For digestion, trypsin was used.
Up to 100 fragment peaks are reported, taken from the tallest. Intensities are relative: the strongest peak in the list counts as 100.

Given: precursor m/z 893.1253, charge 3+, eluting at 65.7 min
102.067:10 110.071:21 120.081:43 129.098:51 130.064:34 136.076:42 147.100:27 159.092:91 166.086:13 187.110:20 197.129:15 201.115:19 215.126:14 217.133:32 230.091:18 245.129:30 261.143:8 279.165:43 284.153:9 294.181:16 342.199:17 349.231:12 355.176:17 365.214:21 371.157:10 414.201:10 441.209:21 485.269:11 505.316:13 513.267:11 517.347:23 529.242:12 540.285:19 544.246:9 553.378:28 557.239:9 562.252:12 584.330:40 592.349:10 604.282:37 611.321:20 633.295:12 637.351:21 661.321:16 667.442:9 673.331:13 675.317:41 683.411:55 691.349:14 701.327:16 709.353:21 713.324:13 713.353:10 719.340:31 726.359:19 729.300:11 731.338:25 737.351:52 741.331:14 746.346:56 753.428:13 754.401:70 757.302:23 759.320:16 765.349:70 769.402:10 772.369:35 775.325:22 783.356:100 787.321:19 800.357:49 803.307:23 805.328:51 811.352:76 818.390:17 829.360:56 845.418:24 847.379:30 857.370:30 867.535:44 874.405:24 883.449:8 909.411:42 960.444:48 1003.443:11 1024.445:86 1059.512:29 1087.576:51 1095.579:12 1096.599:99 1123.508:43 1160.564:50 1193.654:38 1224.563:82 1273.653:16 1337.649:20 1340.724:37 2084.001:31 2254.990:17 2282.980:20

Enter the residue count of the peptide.
Residues: 23.

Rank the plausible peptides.
1) KNIEVVAINDPFITVDYAAYM(ox)FK [99%]

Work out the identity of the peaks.
b_10 1096.60
y_8 1024.45
y_10 1224.56
y_6 746.35
b_6 683.41
y_10-CH4SO 1160.56
y_8-CH4SO 960.44
b_8 867.54
F immonium 120.08
y_9 1123.51
Y immonium 136.08
y_7 909.41
y_5 675.32
b_5 584.33
b_11 1193.65
y_4 604.28
b_12 1340.72
y_9-CH4SO 1059.51
y_7-CH4SO 845.42
y_3 441.21
y_5-CH4SO 611.32
y_11 1337.65
b_10-NH3++ 540.29
y_2 294.18
y_11-CH4SO 1273.65
y_9++ 562.25
b_4 485.27
internal-AIND 414.20
b_14-NH3++ 769.40